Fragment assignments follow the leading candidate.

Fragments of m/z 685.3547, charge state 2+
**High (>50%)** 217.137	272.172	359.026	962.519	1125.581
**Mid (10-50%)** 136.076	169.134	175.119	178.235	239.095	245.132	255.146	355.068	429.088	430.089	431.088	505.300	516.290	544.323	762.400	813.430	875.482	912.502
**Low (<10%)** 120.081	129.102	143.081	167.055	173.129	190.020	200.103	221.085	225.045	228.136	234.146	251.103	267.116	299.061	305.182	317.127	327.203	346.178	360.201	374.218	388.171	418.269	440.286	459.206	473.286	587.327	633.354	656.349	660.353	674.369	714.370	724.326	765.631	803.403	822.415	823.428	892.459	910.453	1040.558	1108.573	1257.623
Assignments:
  234.146 y2
  305.182 y3
  418.269 y4
  505.300 y5
  633.354 y6
  762.400 y7
  875.482 y8
  962.519 y9
  1125.581 y10
  245.132 b2
  129.102 y1-18
  217.137 a2
  136.076 immonium Y
Proposed peptide: IMYSLEQSIASK
Confidence: 99%
Modified residues: none; Molecular formula: C60H100N14O20S; Precursor error: -0.8 ppm; Cleavages seen: 9 of 11; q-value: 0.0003; Neutral mass: 1368.695 Da; Residues whose order the peaks leave open: I1-M2, S11-K12

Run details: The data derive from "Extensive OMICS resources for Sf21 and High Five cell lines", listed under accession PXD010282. Species in the dataset: Spodoptera frugiperda and Trichoplusia ni. Sample conditions: strain: High Five; material: cells; extract: tryptic peptides, high pH reversed-phase prefractionated; method: MaxQuant Andromeda peak list, HCD FTMS. Protease used: trypsin. Peaks come from MaxQuant's processed lists, in which most multiply charged fragments are given as 1+.